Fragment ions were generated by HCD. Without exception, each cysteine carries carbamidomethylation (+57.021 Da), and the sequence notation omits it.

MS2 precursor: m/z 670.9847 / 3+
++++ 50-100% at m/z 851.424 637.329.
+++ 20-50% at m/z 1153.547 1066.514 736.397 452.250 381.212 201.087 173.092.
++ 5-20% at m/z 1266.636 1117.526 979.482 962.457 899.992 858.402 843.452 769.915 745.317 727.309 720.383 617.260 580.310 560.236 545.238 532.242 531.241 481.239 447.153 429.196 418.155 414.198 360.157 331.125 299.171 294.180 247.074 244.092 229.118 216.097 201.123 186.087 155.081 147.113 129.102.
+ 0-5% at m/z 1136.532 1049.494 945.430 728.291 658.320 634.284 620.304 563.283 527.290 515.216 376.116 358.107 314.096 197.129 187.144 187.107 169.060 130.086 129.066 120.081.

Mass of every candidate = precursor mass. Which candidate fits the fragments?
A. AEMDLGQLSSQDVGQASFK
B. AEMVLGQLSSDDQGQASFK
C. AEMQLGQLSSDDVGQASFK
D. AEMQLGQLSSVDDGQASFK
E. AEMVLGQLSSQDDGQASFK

Choice A, AEMDLGQLSSQDVGQASFK. Matched fragment ions of the b and y series: 19 for A, 7 for B, 9 for C, 7 for D and 7 for E.

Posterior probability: 0.99
Peak identities:
y6	637.329
y8	851.424
b2	201.087
y7	736.397
a2	173.092
y10	1066.514
y11	1153.547
y4	452.250
y3	381.212
b7	745.317
GQ internal	186.087
b4	447.153
y9-NH3	962.457
LGQ internal	299.171
y9	979.482
y2	294.180
b5	560.236
b8	858.402
y9-H2O^2+	481.239
SQ internal	216.097
y1	147.113
a5	532.242
MD internal	247.074
SQD internal	331.125
y12	1266.636
SSQD internal	418.155
y5	580.310
LS internal	201.123
y1-H2O	129.102
QD internal	244.092
DLGQ internal	414.198
b7-H2O	727.309
DL internal	229.118
MDL internal	360.157
b6	617.260
b7-NH3	728.291
Imm-F	120.081
b9	945.430
y1-NH3	130.086
y10-NH3	1049.494
y5-NH3	563.283
EMD-H2O internal	358.107
EMD internal	376.116
y6-NH3	620.304